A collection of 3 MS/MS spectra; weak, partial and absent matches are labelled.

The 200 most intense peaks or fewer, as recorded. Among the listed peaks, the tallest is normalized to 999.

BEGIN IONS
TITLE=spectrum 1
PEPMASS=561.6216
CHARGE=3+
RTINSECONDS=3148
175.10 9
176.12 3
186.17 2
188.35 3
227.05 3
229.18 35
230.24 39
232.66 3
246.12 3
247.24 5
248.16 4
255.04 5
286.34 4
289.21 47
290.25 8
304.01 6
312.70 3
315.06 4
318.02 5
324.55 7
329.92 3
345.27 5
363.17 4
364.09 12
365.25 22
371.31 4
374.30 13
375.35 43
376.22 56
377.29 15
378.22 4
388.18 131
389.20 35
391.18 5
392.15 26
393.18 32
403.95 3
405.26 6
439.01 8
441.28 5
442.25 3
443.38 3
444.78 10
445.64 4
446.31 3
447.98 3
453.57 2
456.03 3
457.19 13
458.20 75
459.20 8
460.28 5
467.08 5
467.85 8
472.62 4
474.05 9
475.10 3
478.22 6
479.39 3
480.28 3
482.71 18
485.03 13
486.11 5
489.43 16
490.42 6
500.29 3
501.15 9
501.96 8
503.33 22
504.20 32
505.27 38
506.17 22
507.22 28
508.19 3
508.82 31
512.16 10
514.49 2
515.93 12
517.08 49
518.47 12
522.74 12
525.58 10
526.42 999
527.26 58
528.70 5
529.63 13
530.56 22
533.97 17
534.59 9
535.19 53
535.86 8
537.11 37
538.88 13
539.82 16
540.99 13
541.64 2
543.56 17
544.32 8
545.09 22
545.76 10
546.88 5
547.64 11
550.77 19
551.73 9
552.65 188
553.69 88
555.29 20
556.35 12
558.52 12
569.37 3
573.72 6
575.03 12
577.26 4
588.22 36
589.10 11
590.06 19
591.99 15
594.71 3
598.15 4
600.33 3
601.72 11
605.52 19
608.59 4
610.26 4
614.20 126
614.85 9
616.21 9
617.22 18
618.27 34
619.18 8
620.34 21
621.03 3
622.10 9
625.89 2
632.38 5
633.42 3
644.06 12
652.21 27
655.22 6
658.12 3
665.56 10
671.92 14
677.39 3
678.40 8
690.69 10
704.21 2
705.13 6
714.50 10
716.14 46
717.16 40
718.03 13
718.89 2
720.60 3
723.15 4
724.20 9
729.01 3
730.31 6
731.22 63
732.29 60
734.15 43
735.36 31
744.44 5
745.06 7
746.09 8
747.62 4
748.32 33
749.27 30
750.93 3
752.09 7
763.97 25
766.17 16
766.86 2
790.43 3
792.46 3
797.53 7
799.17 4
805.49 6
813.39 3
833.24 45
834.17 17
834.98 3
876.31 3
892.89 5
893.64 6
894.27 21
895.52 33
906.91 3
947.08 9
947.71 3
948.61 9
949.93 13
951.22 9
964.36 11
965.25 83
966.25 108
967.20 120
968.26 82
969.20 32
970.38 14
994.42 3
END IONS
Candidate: unidentified

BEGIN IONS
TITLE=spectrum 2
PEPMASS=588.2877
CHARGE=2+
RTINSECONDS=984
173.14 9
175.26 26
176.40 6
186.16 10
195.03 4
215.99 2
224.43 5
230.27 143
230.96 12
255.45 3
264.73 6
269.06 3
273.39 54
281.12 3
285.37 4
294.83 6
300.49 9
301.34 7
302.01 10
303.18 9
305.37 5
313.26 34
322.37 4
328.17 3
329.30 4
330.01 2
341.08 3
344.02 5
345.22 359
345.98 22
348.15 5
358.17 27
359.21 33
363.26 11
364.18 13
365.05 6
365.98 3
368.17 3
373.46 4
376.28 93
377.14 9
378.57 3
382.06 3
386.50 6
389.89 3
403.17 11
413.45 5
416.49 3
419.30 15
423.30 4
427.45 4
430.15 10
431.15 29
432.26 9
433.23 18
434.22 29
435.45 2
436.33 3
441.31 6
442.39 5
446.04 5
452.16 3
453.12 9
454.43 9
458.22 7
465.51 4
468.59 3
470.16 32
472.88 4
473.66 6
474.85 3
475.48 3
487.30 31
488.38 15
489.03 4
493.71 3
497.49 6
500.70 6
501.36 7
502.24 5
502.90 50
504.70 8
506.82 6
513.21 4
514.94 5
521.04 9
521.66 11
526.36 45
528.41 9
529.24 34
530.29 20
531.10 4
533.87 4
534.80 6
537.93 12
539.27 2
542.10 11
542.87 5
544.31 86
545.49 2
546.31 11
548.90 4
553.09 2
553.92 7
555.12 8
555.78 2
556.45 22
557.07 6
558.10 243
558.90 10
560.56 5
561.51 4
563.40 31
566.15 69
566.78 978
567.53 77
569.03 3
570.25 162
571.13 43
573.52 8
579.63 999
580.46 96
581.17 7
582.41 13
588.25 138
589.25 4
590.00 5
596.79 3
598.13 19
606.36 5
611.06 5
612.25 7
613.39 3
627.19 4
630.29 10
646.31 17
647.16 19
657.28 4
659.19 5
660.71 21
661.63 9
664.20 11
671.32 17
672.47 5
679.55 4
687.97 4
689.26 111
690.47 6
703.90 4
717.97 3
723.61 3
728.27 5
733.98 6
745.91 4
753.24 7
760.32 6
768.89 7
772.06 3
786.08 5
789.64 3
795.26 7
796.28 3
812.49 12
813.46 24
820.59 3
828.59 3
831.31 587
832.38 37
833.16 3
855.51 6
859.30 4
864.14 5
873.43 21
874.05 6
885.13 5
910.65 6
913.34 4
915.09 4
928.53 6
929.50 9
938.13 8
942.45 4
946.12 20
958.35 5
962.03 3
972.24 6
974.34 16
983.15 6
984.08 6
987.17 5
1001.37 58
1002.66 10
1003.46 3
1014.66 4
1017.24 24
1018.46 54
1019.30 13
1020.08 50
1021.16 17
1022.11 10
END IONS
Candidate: (+229.16)-DPSC(+57.02)PSQR
How sure: 0.65
Fragment ions: 345.22 [b1]; 470.16 [y4-NH3]; 487.30 [y4]; 529.24 [b3]; 579.63 [prec-H2O²⁺]; 689.26 [b4]; 813.46 [y7-H2O]; 831.31 [y7]; 832.38 [y7 iso1]; 873.43 [b6]; 1001.37 [b7]

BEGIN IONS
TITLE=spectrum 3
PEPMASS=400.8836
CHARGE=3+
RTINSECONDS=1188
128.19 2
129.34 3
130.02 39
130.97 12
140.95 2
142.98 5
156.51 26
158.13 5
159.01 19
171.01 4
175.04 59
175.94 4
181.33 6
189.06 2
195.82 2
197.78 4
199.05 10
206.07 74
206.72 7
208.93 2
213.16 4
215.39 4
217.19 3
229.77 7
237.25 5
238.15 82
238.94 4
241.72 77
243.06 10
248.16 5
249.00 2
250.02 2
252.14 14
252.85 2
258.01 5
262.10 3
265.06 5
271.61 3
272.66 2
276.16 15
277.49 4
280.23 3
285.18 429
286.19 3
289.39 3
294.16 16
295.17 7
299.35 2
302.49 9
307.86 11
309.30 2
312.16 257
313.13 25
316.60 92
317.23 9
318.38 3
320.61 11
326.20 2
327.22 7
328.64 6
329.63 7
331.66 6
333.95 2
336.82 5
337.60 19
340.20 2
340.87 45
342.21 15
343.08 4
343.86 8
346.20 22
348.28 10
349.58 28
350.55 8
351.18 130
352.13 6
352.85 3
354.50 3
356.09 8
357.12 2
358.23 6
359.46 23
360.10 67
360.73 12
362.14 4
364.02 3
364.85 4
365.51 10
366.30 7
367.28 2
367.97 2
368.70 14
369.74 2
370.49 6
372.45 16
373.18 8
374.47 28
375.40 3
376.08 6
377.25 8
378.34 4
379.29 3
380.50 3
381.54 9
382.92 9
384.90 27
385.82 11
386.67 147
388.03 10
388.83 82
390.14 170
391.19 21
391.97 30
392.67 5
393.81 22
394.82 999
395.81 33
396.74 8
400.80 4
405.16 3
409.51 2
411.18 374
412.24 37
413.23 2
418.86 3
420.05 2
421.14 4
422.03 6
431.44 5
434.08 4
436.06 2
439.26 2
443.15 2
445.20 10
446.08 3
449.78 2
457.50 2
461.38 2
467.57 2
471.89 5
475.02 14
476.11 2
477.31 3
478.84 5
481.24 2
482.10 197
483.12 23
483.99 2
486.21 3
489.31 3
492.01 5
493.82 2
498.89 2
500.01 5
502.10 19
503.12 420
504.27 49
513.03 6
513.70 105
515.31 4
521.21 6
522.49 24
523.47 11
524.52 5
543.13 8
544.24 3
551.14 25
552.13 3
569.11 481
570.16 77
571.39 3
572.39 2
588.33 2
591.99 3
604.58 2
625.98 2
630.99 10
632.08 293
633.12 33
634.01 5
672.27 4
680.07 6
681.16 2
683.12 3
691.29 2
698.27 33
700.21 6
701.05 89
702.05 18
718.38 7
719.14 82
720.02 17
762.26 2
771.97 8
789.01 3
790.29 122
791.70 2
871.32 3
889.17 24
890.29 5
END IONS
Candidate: no reliable match

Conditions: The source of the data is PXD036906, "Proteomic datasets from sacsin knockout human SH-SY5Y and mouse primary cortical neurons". The analysed material came from Mus musculus. Peptides were produced with trypsin as the protease. Fragment ions were generated by CID. The fragment scans are low resolution (about ±0.5 m/z).